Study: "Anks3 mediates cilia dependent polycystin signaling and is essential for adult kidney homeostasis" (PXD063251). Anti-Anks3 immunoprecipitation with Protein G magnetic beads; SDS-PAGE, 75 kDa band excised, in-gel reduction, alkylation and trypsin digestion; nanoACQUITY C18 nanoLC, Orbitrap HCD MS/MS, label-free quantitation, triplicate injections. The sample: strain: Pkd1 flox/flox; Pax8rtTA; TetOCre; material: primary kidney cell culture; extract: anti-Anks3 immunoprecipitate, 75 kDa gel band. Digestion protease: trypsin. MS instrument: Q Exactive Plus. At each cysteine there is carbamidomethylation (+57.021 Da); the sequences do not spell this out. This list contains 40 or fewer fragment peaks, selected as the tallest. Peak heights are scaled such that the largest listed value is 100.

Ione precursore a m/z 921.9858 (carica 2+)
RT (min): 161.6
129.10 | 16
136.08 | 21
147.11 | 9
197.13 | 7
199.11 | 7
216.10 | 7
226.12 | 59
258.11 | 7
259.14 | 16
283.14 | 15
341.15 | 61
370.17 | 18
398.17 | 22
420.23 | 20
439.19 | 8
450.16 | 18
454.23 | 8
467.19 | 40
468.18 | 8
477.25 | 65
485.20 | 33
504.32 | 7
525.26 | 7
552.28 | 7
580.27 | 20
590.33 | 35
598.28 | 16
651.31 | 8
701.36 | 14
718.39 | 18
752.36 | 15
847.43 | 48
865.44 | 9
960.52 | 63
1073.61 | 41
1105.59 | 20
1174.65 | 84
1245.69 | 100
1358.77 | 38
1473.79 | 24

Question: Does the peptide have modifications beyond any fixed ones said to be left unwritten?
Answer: No modifications to list.

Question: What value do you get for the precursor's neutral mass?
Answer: M = (m/z − 1.00728) × 2 = 1841.957 Da.

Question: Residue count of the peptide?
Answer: Length: 17 residues.

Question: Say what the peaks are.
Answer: 147.11 y1 +K, 420.23 y3 +CL, 477.25 y4 +G, 590.33 y5 +I, 718.39 y6 +Q, 847.43 y7 +E, 960.52 y8 +L, 1073.61 y9 +L, 1174.65 y10 +T, 1245.69 y11 +A, 1358.77 y12 +L, 1473.79 y13 +D, 370.17 b4, 485.20 b5 +D, 598.28 b6 +L, 129.10 y1-H2O, 701.36 y6-NH3, 467.19 b5-H2O, 468.18 b5-NH3, 580.27 b6-H2O, 651.31 b7-H2O, 752.36 b8-H2O, 865.44 b9-H2O, 226.12 PQ internal, 258.11 EQ internal, 283.14 GPQ internal, 341.15 PQD internal, 398.17 GPQD internal, 454.23 PQDL internal, 525.26 PQDLA internal

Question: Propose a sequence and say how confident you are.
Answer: SGPQDLATLLEQIGCLK [very high]